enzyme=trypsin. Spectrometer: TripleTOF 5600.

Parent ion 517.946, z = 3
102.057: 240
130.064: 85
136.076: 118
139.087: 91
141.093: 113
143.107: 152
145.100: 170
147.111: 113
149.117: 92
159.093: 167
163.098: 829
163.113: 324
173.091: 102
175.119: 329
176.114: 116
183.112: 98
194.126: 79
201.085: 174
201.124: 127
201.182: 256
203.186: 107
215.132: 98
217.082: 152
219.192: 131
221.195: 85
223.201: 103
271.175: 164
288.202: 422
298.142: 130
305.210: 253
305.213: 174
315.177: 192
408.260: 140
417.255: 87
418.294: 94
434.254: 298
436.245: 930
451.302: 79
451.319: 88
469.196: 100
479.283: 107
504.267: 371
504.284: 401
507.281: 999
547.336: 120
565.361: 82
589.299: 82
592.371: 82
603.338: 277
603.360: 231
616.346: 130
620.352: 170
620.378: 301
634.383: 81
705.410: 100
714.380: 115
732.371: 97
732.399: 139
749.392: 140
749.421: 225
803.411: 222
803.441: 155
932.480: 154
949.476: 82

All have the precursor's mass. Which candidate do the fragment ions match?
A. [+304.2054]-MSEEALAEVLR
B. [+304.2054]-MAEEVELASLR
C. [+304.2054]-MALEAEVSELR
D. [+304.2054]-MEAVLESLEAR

C, namely [+304.2054]-MALEAEVSELR. b and y ions matched: 3 for A, 4 for B, 11 for C and 2 for D.

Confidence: 0.99
Marked peaks: 175.119 -> y1 | 288.202 -> y2 | 504.284 -> y4 | 603.338 -> y5 | 732.399 -> y6 | 803.411 -> y7 | 932.480 -> y8 | 436.245 -> b1 | 507.281 -> b2 | 620.378 -> b3 | 749.421 -> b4 | 271.175 -> y2-NH3 | 714.380 -> y6-H2O | 408.260 -> a1 | 592.371 -> a3 | 305.213 -> cleaved tag